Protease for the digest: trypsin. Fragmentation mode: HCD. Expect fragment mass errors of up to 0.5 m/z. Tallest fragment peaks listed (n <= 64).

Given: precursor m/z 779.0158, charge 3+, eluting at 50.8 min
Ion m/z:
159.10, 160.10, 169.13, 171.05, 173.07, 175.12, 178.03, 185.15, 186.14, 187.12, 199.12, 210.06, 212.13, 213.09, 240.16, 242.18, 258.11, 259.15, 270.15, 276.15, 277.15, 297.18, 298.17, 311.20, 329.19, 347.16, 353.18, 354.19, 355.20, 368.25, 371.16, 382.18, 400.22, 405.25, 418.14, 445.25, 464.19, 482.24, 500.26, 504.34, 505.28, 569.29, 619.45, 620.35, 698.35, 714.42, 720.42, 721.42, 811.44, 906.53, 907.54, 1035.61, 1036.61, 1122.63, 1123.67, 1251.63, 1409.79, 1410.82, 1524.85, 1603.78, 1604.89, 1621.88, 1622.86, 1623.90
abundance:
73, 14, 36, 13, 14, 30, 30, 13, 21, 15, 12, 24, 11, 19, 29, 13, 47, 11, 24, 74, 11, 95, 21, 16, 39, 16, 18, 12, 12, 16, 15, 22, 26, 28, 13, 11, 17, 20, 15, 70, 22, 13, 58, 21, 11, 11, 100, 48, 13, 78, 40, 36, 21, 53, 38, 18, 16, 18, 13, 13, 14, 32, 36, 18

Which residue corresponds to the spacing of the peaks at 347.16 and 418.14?
Gap 70.98: alanine (A), residue mass 71.04.

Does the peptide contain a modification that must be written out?
No modification to report.

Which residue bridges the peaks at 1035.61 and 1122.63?
Gap 87.02: serine (S), residue mass 87.03.

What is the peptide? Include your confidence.
- SSTAAPAQPDGTESEWTDVETR (99%)

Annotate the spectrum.
imm. W at 159.10, b2 or y1 at 175.12, b3 or y2 at 276.15, b4-H2O at 329.19, b4 at 347.16, b5-H2O at 400.22, y3 at 405.25, b5 at 418.14, y4 at 504.34, y4 isotope at 505.28, y5 at 619.45, y5 isotope at 620.35, b8 at 714.42, y6 at 720.42, y6 isotope at 721.42, b9 or y14²⁺ at 811.44, y7 at 906.53, y7 isotope at 907.54, y8 at 1035.61, y8 isotope at 1036.61, y9 at 1122.63, y9 isotope at 1123.67, y10 at 1251.63, y12 at 1409.79, y12 isotope at 1410.82, y13 at 1524.85, y14-H2O at 1603.78, y14-H2O isotope at 1604.89, y14 at 1621.88, y14 isotope at 1622.86

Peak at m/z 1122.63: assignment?
Identity of m/z 1122.63: y9 - the last 9 residues (SEWTDVETR), charge 1+.

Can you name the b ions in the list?
b4, b5 and b8.

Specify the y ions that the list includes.
y3, y4, y5, y6, y7, y8, y9, y10, y12, y13 and y14.